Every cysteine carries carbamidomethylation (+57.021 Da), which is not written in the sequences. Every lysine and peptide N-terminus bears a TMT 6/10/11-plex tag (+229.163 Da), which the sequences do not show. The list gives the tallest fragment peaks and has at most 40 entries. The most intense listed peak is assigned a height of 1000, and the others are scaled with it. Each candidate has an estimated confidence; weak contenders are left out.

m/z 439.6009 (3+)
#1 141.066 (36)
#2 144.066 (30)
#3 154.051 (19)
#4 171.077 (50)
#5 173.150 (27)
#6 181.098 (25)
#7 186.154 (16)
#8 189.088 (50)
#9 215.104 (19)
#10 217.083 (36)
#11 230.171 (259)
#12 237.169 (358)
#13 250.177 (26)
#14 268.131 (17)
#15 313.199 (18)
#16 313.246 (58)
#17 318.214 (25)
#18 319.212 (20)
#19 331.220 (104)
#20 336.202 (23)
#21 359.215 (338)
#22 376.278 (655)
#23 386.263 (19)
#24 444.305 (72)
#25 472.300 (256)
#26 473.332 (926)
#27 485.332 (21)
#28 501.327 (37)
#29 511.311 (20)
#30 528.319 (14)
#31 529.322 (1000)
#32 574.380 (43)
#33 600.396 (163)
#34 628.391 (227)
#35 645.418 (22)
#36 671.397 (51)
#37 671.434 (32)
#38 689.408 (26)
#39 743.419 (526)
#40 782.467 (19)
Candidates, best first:
1. ELGVDTPK - confident, 99%
Chemical formula: C53[13C]8H103N11[15N]2O18 | Monoisotopic mass: 1315.7753 Da | Mass error: +4.2 ppm | Explained intensity: 91% | Bond coverage: 7 of 7 | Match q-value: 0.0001 | Neutral mass: 1315.781 Da | Order taken from the database: none
Ion assignments: y1 376.278, y2 473.332, y2(2+) 237.169, y3 574.380, y4 689.408, b1 359.215, b2 472.300, b3 529.322, b4 628.391, b5 743.419, y4-18 671.397, y4-18(2+) 336.202, b3-18 511.311, a1 331.220, a2 444.305, a3 501.327, a4 600.396, DT-28 internal 189.088, VD internal 215.104, DT internal 217.083, intact tag 230.171

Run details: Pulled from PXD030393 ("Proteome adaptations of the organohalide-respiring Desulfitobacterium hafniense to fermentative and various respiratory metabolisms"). Sample from Desulfitobacterium hafniense DCB-2. Sample conditions: strain: DCB-2; material: cells; extract: OFF-Gel peptide fraction; fraction: 01. The proteins were cleaved with trypsin. Precursors were fragmented using HCD; instrument: Orbitrap Fusion Lumos.